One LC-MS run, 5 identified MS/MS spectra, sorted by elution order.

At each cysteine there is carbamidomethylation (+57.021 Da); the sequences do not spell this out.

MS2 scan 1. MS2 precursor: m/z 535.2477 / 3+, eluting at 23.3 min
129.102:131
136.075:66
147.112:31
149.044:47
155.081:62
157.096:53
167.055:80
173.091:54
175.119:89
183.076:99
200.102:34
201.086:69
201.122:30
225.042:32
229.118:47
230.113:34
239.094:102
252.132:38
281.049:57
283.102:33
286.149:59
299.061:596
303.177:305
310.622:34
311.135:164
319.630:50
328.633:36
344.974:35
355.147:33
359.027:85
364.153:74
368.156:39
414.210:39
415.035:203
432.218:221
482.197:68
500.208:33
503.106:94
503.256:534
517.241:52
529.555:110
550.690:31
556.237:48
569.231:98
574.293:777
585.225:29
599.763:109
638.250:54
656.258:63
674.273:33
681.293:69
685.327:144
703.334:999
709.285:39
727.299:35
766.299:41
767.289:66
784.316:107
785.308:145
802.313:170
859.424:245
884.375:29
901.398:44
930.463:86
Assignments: {"129.10": "int GV-CO", "157.10": "int GV", "173.09": "a2+", "175.12": "y1+", "183.08": "b2-H2O+", "200.10": "int AQ", "201.09": "b2+", "201.12": "int VE-CO", "229.12": "int VE", "252.13": "y4++", "286.15": "y2-NH3+", "303.18": "y2+", "311.14": "b3-H2O+", "368.16": "b4-H2O+", "414.21": "y3-H2O+", "432.22": "y3+", "482.20": "b5-H2O+", "500.21": "b5+", "503.26": "y4+", "569.23": "b6-H2O+", "574.29": "y5+", "656.26": "b7-H2O+", "674.27": "b7+", "685.33": "y6-H2O+", "703.33": "y6+", "727.30": "b8-H2O+", "784.32": "b9-H2O+", "785.31": "b9-NH3+", "859.42": "y8+", "884.38": "b10-NH3+", "901.40": "b10+", "930.46": "y9+"}
Possible identities:
1. EAQGNSSAGVEAAEQR	secure, 99%
Formula: C62H102N22O28
Monoisotopic mass: 1602.7234 Da
Precursor error: -1.3 ppm
Order taken from the database: E1-A2, Q3-N5, G9-V10

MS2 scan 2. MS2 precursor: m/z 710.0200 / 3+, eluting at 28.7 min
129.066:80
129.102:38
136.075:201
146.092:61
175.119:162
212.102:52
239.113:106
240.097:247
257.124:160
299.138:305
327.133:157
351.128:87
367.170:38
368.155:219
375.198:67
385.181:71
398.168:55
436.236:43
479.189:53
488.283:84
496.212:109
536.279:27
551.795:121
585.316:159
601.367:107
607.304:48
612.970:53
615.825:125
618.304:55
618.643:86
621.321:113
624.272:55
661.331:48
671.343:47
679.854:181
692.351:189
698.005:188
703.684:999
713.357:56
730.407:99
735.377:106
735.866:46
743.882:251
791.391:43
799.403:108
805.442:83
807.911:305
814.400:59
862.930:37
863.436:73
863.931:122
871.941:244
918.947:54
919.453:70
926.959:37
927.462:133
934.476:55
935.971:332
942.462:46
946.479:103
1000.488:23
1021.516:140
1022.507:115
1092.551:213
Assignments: {"175.12": "y1+", "239.11": "b2-H2O+", "240.10": "b2-NH3+", "257.12": "b2+", "367.17": "b3-H2O+", "368.16": "b3-NH3+", "375.20": "y3+", "385.18": "b3+", "488.28": "y4+", "496.21": "b4-NH3+", "551.80": "y9++", "601.37": "y5+", "615.83": "y10++", "624.27": "b5-NH3+", "671.34": "y11-NH3++", "679.85": "y11++", "703.68": "parent-H2O+++", "730.41": "y6+", "735.38": "y12-NH3++", "743.88": "y12++", "799.40": "y13-NH3++", "807.91": "y13++", "862.93": "y14-H2O++", "863.44": "y14-NH3++", "863.93": "y14-NH3++ M+1", "871.94": "y14++", "926.96": "y15-H2O++", "927.46": "y15-NH3++", "935.97": "y15++", "946.48": "y8+"}
Possible identities:
1. QQQQQQQQRSEELLAER via the M+1 peak	probable, 90%
Formula: C85H143N31O33
Monoisotopic mass: 2126.0465 Da
Order taken from the database: S10-E11, A15-E16

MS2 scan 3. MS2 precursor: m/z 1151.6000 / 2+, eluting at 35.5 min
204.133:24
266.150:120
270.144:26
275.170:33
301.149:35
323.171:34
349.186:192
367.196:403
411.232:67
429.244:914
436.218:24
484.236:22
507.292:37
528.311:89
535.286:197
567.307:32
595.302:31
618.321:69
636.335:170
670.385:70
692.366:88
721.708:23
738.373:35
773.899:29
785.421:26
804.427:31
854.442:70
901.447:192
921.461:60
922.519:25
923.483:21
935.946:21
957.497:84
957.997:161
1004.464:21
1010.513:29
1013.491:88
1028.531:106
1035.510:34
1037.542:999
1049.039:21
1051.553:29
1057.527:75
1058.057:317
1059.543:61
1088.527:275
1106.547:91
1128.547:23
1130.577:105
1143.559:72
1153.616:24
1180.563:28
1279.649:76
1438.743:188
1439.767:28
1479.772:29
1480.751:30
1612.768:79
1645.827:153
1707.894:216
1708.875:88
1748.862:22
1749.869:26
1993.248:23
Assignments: {"204.13": "y2+", "266.15": "int PPA", "270.14": "int PAT", "275.17": "y3+", "367.20": "int PPAT", "429.24": "y5+", "484.24": "int PATVD", "528.31": "y6+", "535.29": "int PPATPA", "567.31": "a6+", "595.30": "b6+", "670.39": "y8+", "692.37": "b7+", "785.42": "y9+", "854.44": "y19++", "1028.53": "y23-H2O++", "1037.54": "y23++", "1153.62": "y13+", "1438.74": "y16+", "1707.89": "y19+"}
Possible identities:
1. (ac)-SVPPATPATPTSPATVDAAVPGAGK	probable, 90%
Formula: C101H164N26O35
Monoisotopic mass: 2301.1852 Da
Precursor error: +0.1 ppm
Order taken from the database: S1-V2, P3-T6, A8-T9, P10-S12, P13-V16, P21-G22, G24-K25

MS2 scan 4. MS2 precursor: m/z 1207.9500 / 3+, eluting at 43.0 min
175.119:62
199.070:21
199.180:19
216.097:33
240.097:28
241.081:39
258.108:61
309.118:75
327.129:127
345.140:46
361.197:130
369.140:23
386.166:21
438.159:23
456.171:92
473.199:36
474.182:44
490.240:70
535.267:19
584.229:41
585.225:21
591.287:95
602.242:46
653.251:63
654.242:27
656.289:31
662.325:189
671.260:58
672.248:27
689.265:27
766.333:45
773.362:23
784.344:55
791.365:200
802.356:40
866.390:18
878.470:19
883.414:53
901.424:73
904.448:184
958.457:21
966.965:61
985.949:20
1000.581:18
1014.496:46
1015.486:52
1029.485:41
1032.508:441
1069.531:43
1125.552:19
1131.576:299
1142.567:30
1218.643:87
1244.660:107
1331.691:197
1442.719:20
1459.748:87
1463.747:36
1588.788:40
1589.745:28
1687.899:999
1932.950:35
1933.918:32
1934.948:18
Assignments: {"175.12": "y1+", "216.10": "int SQ", "240.10": "int QE-H2O", "258.11": "int QE", "327.13": "int ESQ-H2O", "345.14": "int ESQ", "361.20": "y2+", "386.17": "int QEQ", "473.20": "int SQEQ", "474.18": "int ESQE", "490.24": "y3+", "591.29": "y4+", "662.33": "y5+", "773.36": "y6-H2O+", "791.37": "y6+", "904.45": "y7+", "958.46": "y16-NH3++", "966.97": "y16++", "1014.50": "y8-H2O+", "1015.49": "y8-NH3+", "1032.51": "y8+", "1131.58": "y9+", "1244.66": "y10+", "1331.69": "y11+", "1442.72": "y12-NH3+", "1459.75": "y12+", "1588.79": "y13+"}
Possible identities:
1. (ac)-LGLTEAHKWRPDSRESQEQSLVQLEATEWR	probable, 90%
Formula: C157H245N47O52
Monoisotopic mass: 3620.7972 Da
Precursor error: +8.6 ppm
Order taken from the database: L1-R14, E15-Q17

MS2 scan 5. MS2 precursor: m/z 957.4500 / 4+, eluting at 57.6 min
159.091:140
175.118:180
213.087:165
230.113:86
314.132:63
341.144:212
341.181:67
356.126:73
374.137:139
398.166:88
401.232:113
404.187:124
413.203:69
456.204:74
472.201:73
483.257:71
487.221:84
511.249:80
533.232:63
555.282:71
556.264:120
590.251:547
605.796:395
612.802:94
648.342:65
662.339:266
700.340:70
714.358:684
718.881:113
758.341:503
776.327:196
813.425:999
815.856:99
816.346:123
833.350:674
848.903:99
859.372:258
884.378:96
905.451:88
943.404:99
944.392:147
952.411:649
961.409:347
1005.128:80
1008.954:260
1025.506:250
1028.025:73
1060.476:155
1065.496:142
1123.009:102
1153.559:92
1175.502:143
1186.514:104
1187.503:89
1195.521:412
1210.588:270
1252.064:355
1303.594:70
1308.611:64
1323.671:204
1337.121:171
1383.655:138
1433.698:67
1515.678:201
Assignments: {"159.09": "W immonium", "175.12": "y1+", "213.09": "int PD", "314.13": "int PTD", "341.14": "int PDQ", "341.18": "int PDK", "398.17": "int PDQG", "401.23": "b3+", "404.19": "y3+", "413.20": "int PTDV", "456.20": "int DPDK", "511.25": "int PDQGL", "533.23": "y4+", "590.25": "y5+", "605.80": "b11++", "662.34": "b12++", "714.36": "b6+", "718.88": "b13++", "776.33": "y6+", "813.43": "b7+", "833.35": "y7+", "1005.13": "y26+++", "1025.51": "b9+", "1153.56": "b10+", "1195.52": "y20++", "1210.59": "b11+", "1252.06": "y21++", "1308.61": "y22++", "1323.67": "b12+", "1337.12": "y23++"}
Possible identities:
1. IMRPTDVPDQGLLCDLLWSDPDKDVLGWGENDR via the M+1 peak	probable, 90%
Formula: C166H257N45O55S2
Monoisotopic mass: 3824.8138 Da
Order taken from the database: I1-R3, P4-D6, P8-D9, C14-L26, N31-D32

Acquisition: The sample analysed here came from Homo sapiens. Peptides were generated by digestion with trypsin. The experiment used HCD for fragmentation.